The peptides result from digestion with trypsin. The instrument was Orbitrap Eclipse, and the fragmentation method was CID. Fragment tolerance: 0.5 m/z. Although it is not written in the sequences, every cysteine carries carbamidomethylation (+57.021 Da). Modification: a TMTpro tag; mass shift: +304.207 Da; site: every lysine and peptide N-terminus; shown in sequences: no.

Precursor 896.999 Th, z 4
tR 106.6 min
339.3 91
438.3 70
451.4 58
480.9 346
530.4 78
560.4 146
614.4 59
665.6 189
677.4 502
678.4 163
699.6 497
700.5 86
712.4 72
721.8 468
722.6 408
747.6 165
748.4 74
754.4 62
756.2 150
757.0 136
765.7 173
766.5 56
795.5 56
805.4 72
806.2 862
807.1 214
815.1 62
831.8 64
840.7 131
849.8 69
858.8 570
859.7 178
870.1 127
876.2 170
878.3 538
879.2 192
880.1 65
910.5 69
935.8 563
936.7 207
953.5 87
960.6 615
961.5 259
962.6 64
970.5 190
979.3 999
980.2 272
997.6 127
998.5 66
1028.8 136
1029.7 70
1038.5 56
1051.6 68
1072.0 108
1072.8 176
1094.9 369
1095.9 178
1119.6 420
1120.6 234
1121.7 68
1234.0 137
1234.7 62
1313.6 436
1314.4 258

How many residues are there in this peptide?
29 residues long.

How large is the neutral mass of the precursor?
The calculation (m/z − 1.00728) × 4 returns 3583.967 Da.

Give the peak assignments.
451.4 (y1), 677.4 (y3), 339.3 (y3^2+), 960.6 (y6), 480.9 (y6^2+), 699.6 (y10^2+), 756.2 (y11^2+), 878.3 (y13^2+), 935.8 (y14^2+), 979.3 (y15^2+), 1028.8 (y16^2+), 1072.0 (y17^2+), 1234.0 (y20^2+), 747.6 (b5), 1119.6 (b9), 560.4 (b9^2+), 665.6 (b11^2+), 765.7 (b13^2+), 815.1 (b14^2+), 858.8 (b15^2+), 1094.9 (b19^2+), 1313.6 (b23^2+), 806.2 (b14-18^2+), 678.4 (y3 isotope), 961.5 (y6 isotope), 1120.6 (b9 isotope)

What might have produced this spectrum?
GGQTVDSGLPLLSVSDPFIPLQVPDAPEK - almost certain, 99%